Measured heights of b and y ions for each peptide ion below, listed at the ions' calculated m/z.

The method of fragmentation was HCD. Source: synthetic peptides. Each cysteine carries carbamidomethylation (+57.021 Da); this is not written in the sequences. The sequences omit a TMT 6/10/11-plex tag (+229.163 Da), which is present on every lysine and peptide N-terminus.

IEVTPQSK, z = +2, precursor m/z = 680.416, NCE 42
343.254	390 = b1
344.713	30 = y4²⁺
376.276	210 = y1
463.308	300 = y2
472.297	849 = b2
571.365	380 = b3
591.366	80 = y3
672.413	430 = b4
688.419	999 = y4
789.467	220 = y5
888.535	110 = y6
1017.578	110 = y7

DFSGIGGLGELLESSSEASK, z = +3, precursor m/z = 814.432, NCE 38
345.197	50 = b1
376.276	599 = y1
463.308	799 = y2
492.266	90 = b2
534.345	749 = y3
579.298	110 = b3
636.319	290 = b4
663.387	370 = y4
749.403	500 = b5
750.419	549 = y5
806.425	260 = b6
837.452	330 = y6
863.446	999 = b7
924.484	440 = y7
976.530	410 = b8
1033.552	240 = b9
1053.526	280 = y8
1162.594	739 = b10
1166.610	110 = y9
1275.678	250 = b11
1279.694	30 = y10
1388.762	70 = b12

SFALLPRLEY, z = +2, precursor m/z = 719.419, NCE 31
182.081	40 = y1
311.124	20 = y2
317.202	210 = b1
464.271	170 = b2
507.819	280 = b7²⁺
535.308	240 = b3
564.361	90 = b8²⁺
628.882	799 = b9²⁺
648.392	539 = b4
677.362	280 = y5
761.476	999 = b5
790.446	180 = y6
903.530	190 = y7
974.567	230 = y8
1121.635	280 = y9

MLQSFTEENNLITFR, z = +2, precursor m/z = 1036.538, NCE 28
175.119	350 = y1
322.187	170 = y2
361.211	999 = b1
423.235	509 = y3
474.295	779 = b2
536.319	290 = y4
602.353	929 = b3
649.403	120 = y5
689.385	380 = b4
763.446	160 = y6
836.454	440 = b5
877.489	360 = y7
937.501	260 = b6
1006.532	280 = y8
1066.544	270 = b7
1135.574	230 = y9
1195.587	320 = b8
1236.622	549 = y10
1383.690	300 = y11
1423.672	160 = b10
1470.722	619 = y12
1536.757	130 = b11
1598.781	290 = y13
1711.865	250 = y14

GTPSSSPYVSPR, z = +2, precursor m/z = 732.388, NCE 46
175.119	559 = y1
272.172	579 = y2
287.192	839 = b1
359.204	230 = y3
388.239	879 = b2
458.272	120 = y4
485.292	10 = b3
572.324	270 = b4
621.336	60 = y5
659.356	480 = b5
718.388	799 = y6
746.388	999 = b6
805.420	140 = y7
843.441	30 = b7
892.452	110 = y8
979.484	190 = y9
1006.504	210 = b8
1076.537	340 = y10
1105.573	20 = b9
1177.585	20 = y11

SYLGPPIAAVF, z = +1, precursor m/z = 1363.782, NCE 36
317.202	420 = b1
480.266	919 = b2
593.350	659 = b3
617.366	10 = y6
650.371	999 = b4
714.419	150 = y7
747.424	230 = b5
844.477	60 = b6
957.561	230 = b7
1028.598	230 = b8
1099.635	100 = b9
1198.703	10 = b10

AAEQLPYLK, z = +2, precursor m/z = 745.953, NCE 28
301.207	150 = b1
372.244	120 = b2
376.276	260 = y1
489.360	100 = y2
501.287	210 = b3
629.346	320 = b4
652.423	30 = y3
742.430	759 = b5
749.476	999 = y4
862.560	180 = y5
990.619	120 = y6
1002.546	60 = b7
1115.630	100 = b8
1119.661	50 = y7
1190.698	100 = y8

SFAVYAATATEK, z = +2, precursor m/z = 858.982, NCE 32
317.202	190 = b1
376.276	999 = y1
464.271	250 = b2
505.318	150 = y2
535.308	569 = b3
606.366	300 = y3
634.376	599 = b4
778.451	240 = y5
797.440	380 = b5
849.488	450 = y6
868.477	330 = b6
920.525	330 = y7
939.514	210 = b7
1040.561	140 = b8
1083.588	440 = y8
1111.599	40 = b9
1182.657	170 = y9
1212.646	60 = b10
1253.694	130 = y10
1341.689	80 = b11
1400.762	90 = y11

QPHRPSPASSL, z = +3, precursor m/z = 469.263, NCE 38
110.071	152 = Imm-H
132.102	945 = y1
219.134	640 = y2
358.229	695 = b1
374.724	293 = b4²⁺
466.767	945 = b6²⁺
515.293	119 = b7²⁺
550.812	999 = b8²⁺
592.340	174 = b3
594.328	597 = b9²⁺
637.844	195 = b10²⁺

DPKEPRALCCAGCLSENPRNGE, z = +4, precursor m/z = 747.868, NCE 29
345.197	799 = b1
464.779	699 = b4²⁺
562.634	300 = b10³⁺
572.279	599 = y5
586.313	400 = b11³⁺
605.320	400 = b12³⁺
658.664	999 = b13³⁺
686.322	500 = y6
696.358	500 = b14³⁺
725.369	400 = b15³⁺
768.383	200 = b16³⁺
806.397	300 = b17³⁺
815.364	400 = y7
878.966	100 = b11²⁺
882.091	599 = y21³⁺
902.396	999 = y8
907.476	300 = b12²⁺
987.492	200 = b13²⁺
1015.480	300 = y9
1030.957	200 = y18²⁺
1232.532	100 = y11

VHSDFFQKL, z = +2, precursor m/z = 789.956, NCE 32
329.239	999 = b1
466.298	390 = b2
489.360	220 = y2
553.330	190 = b3
617.418	220 = y3
625.840	629 = y8²⁺
668.357	719 = b4
724.409	729 = b8²⁺
764.487	150 = y4
815.425	150 = b5
911.555	599 = y5
962.493	90 = b6
1026.582	220 = y6
1090.552	110 = b7
1113.614	549 = y7
1250.673	769 = y8

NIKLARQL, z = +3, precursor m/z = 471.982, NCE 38
132.102	67 = y1
344.213	333 = b1
407.781	932 = b3²⁺
457.297	133 = b2
464.323	999 = b4²⁺
479.324	200 = y6²⁺
487.299	133 = y4
499.842	866 = b5²⁺
535.866	200 = y7²⁺
577.892	200 = b6²⁺
600.383	133 = y5

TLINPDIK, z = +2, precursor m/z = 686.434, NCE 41
331.218	739 = b1
376.276	579 = y1
444.302	989 = b2
489.360	999 = y2
557.386	539 = b3
604.387	100 = y3
671.429	539 = b4
701.440	789 = y4
768.482	30 = b5
815.482	340 = y5
883.509	330 = b6
928.567	130 = y6
996.593	60 = b7
1041.651	70 = y7